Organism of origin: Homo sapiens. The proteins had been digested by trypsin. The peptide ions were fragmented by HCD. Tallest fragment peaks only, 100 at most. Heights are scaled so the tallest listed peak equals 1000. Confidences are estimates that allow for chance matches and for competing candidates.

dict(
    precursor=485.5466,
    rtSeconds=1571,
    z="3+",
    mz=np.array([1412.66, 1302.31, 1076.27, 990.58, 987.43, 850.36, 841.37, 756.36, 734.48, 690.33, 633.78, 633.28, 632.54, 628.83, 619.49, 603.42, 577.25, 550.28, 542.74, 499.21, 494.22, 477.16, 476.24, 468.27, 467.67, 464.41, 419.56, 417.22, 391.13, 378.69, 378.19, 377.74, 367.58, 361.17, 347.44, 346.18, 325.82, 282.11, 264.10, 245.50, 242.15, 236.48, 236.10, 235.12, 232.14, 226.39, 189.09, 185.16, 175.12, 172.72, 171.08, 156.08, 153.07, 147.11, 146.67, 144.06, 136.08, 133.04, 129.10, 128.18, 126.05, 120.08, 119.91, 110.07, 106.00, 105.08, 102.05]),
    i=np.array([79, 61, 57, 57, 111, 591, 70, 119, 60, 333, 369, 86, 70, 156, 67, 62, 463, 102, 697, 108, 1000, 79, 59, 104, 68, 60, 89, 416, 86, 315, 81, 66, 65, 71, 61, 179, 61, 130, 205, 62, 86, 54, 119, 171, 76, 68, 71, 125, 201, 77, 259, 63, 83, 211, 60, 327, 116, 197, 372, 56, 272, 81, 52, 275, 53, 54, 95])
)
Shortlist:
- (ac)-EQAPHC(cam)IC(cam)ANGR, probability 99%
Monoisotopic mass: 1453.6191 Da
Matched intensity: 53%
Backbone bonds with an ion: 9 of 11
Protein: Alpha-2-macroglobulin (A2M, P01023)
Residues: 842-853
Observed mass: 1453.618 Da
Peaks accounted for: y8++ at 494.22 | y9++ at 542.74 | y7 at 850.36 | y5 at 577.25 | y4 at 417.22 | y11-NH3++ at 633.78 | y6 at 690.33 | a1 at 144.06 | imm H at 110.07 | y1 at 175.12 | imm C(cam) at 133.04 | y3 at 346.18 | internal PH at 235.12 | b2-H2O at 282.11 | y8 at 987.43 | imm E at 102.05 | y2 at 232.14